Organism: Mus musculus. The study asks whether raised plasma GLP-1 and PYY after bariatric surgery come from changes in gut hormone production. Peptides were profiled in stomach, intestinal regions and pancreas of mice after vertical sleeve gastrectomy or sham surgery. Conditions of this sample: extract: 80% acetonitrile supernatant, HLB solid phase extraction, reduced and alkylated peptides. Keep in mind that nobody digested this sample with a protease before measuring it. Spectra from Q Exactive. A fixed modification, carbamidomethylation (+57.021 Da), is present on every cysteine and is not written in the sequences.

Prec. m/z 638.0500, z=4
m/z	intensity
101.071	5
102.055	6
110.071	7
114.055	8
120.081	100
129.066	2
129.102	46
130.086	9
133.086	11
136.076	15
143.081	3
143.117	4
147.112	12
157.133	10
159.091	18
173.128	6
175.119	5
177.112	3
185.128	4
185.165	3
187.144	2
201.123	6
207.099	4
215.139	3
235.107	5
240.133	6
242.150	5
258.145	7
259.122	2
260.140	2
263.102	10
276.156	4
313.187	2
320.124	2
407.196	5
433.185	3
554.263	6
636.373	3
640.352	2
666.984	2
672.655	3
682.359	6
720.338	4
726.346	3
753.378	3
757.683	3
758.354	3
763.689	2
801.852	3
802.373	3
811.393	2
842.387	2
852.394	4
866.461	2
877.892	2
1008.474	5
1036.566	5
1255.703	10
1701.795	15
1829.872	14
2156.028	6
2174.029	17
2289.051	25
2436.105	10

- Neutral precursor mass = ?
  The neutral mass is 2548.171 Da, from (m/z − 1.00728) × 4.

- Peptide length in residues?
  The peptide has 20 residues.

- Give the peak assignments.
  [(102.06, "Imm-E"), (114.06, "b1"), (120.08, "Imm-F"), (129.10, "y1-H2O"), (130.09, "y1-NH3"), (136.08, "Imm-Y"), (147.11, "y1"), (159.09, "Imm-W"), (235.11, "internal FD-CO"), (258.15, "y2-H2O"), (263.10, "internal FD"), (276.16, "y2"), (320.12, "internal FDG"), (407.20, "y3"), (554.26, "y4"), (672.66, "y15+++"), (682.36, "y5"), (763.69, "y18+++"), (801.85, "y12++"), (811.39, "y6"), (842.39, "y13-H2O++"), (1008.47, "y15++"), (1701.80, "y13"), (1829.87, "y14"), (2156.03, "y17-H2O"), (2174.03, "y17"), (2289.05, "y18"), (2436.11, "y19")]

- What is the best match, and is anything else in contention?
  (+42.01)-AFDGTWKVDRNENYEKFMEK
Confidence: 0.99

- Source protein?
  Fatty acid-binding protein, intestinal (Fabp2, P55050), residues 2 to 21.

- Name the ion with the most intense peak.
  The ion observed at m/z 120.081 is Imm-F. It represents the immonium ion of phenylalanine.